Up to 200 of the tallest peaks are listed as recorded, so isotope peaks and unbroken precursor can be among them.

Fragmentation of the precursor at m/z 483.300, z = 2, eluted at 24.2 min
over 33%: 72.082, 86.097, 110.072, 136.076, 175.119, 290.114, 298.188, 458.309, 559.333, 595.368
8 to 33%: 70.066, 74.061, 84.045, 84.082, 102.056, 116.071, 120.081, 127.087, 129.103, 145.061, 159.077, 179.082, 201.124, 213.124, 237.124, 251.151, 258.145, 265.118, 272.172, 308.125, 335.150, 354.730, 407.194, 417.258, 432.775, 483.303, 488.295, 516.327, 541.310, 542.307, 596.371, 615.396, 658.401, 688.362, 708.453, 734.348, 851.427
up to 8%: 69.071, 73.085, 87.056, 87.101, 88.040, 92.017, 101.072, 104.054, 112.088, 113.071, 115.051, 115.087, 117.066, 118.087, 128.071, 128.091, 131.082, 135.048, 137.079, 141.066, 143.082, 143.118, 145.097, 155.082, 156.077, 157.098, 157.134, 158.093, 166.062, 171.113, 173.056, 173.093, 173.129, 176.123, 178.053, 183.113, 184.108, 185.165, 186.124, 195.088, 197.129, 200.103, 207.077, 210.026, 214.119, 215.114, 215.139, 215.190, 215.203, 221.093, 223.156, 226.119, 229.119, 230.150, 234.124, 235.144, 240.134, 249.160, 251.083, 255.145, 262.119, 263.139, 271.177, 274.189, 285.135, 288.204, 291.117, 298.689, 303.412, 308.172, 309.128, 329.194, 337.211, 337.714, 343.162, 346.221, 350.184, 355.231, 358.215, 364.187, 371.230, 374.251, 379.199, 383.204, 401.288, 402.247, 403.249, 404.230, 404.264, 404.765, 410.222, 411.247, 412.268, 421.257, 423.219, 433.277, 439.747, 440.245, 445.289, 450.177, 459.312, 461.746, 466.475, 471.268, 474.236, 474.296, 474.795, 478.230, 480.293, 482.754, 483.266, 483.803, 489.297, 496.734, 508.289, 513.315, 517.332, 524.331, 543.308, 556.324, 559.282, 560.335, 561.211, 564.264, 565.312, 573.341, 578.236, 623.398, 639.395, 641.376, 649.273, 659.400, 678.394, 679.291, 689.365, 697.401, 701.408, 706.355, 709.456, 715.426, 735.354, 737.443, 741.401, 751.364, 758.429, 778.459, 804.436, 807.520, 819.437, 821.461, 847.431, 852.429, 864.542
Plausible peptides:
1. TGVLHGLLR | near certain, 99%
Formula: C43H76N14O11
Theoretical neutral mass: 964.5818 Da
Intensity explained: 43%
Cleavages seen: 8 of 8
From protein: Threonine--tRNA ligase (thrS, A0A0S4KV23)
Location: 367-375
Assigned peaks:
72.08 → imm(V)
73.09 → imm(V) 13C
74.06 → a1
86.10 → imm(L/I)
87.10 → imm(L/I) 13C
110.07 → imm(H)
112.09 → imm(R-NH3)
129.10 → GV-CO internal
131.08 → a2
141.07 → b2-H2O
143.12 → GL-CO internal
157.10 → GV internal
158.09 → y1-NH3
159.08 → b2
171.11 → GL internal
175.12 → y1
176.12 → y1 13C
195.09 → HG internal
223.16 → LH-CO internal
230.15 → a3
240.13 → b3-H2O
251.15 → LH internal
258.15 → b3
271.18 → y2-NH3
288.20 → y2
298.19 → y5++
298.69 → y5++ 13C
308.17 → LHG internal
346.22 → y6-NH3++
354.73 → y6++
355.23 → y6++ 13C
371.23 → b4
401.29 → y3
404.26 → y7++
404.77 → y7++ 13C
421.26 → LHGL internal
432.78 → y8++
433.28 → y8++ 13C
458.31 → y4
459.31 → y4 13C
474.30 → precursor-H2O++
474.80 → precursor-H2O++ 13C
480.29 → a5
483.30 → precursor++
483.80 → precursor++ 13C
508.29 → b5
565.31 → b6
595.37 → y5
596.37 → y5 13C
678.39 → b7
708.45 → y6
709.46 → y6 13C
807.52 → y7
864.54 → y8

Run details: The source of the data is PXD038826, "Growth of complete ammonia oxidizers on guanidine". Organism of origin: Candidatus Nitrospira inopinata. Cleavage enzyme: trypsin. Instrument: Q Exactive HF, HCD.